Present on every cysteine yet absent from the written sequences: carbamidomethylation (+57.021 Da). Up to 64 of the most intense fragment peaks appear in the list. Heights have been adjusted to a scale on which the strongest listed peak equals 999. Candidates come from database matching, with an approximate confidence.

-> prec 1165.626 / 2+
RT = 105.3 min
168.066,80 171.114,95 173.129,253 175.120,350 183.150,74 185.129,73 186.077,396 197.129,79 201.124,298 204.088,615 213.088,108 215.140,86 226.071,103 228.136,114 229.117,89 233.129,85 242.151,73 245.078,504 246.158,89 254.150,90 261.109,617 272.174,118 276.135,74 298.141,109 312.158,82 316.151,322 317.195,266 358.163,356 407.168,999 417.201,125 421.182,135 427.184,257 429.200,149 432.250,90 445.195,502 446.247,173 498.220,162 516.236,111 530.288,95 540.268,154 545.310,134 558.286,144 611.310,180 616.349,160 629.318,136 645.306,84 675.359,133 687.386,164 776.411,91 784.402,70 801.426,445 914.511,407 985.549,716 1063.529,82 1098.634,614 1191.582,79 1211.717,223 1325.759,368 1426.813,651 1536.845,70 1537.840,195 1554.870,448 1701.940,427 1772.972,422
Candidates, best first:
1. SIDEIAFQTNLLALNAAVEAAR (secure)
PTMs: none; Elemental formula: C102H168N28O34; Theoretical neutral mass: 2329.2278 Da; Bond coverage: 19 of 21; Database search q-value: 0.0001; Stretches of unproven order: S1-I2, V18-E19
Ions assigned:
171.11  int. AV
173.13  a2
175.12  y1
185.13  int. IA
201.12  b2
228.14  int. NL
242.15  int. AAV
245.08  int. DE
246.16  y2
276.14  int. FQ
298.14  b3-18
316.15  b3
317.20  y3
358.16  int. IDE
417.20  a4
427.18  b4-18
429.20  int. DEIA
445.20  b4
540.27  b5-18
545.31  y5
611.31  b6-18
616.35  y6
629.32  b6
687.39  y7
784.40  y8-17
801.43  y8
914.51  y9
985.55  y10
1098.63  y11
1211.72  y12
1325.76  y13
1426.81  y14
1536.85  y15-18
1537.84  y15-17
1554.87  y15
1701.94  y16
1772.97  y17

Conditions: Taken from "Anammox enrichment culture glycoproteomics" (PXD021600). Species in the dataset: Candidatus Kuenenia stuttgartensis and Candidatus Brocadia sapporoensis. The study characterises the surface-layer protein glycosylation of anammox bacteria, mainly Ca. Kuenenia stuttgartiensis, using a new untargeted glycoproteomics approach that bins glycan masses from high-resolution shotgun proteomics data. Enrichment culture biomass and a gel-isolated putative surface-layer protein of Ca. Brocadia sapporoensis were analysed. Sample details: material: enrichment culture biomass. Protease for the digest: trypsin. Instrument and fragmentation method: Q Exactive, HCD.